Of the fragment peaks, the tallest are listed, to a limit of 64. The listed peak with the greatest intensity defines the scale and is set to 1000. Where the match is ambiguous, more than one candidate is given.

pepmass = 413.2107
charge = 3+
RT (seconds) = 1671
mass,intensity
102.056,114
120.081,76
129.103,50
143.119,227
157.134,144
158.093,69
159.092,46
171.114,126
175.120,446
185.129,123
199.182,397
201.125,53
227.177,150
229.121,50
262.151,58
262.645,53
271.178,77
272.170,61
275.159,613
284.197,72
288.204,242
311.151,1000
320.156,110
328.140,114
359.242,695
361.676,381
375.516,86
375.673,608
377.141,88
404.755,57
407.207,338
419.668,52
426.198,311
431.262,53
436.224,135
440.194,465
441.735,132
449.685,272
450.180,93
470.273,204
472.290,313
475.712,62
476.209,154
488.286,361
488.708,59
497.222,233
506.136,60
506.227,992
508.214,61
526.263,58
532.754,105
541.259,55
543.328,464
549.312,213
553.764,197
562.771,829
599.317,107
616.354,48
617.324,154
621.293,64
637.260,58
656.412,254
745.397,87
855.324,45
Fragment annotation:
y1	175.120
y2	288.204
y3	359.242
y4	488.286
y5	617.324
y8^2	449.685
y9^2	506.227
y10^2	562.771
y10^3	375.516
b2	227.177
b6	621.293
y1-NH3	158.093
y2-NH3	271.178
y4-H2O	470.273
y5-H2O	599.317
y6-NH3^2	377.141
y9-H2O^2	497.222
y10-H2O^2	553.764
a2	199.182
prec-H2O^3	407.207
int. LA-CO	157.134
int. LA	185.129
Imm-E	102.056
Plausible peptides:
  LLLAGDEEALR with a calcium ion in place of two protons (+37.947 Da); the site is not settled 0.90
Precursor neutral mass: 1236.610 Da

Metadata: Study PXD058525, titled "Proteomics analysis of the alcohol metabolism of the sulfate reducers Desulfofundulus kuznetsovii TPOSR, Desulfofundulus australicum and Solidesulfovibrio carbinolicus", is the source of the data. Sample details: material: cells; genotype: wild type; treatment: electron donor: methanol; dose: 20 mM; medium: sulfate basal medium with cobalt and vitamin B12; time: mid-exponential phase. The sample was digested using trypsin. Mass spectrometer: Orbitrap Exploris 480. Fragmentation method: HCD.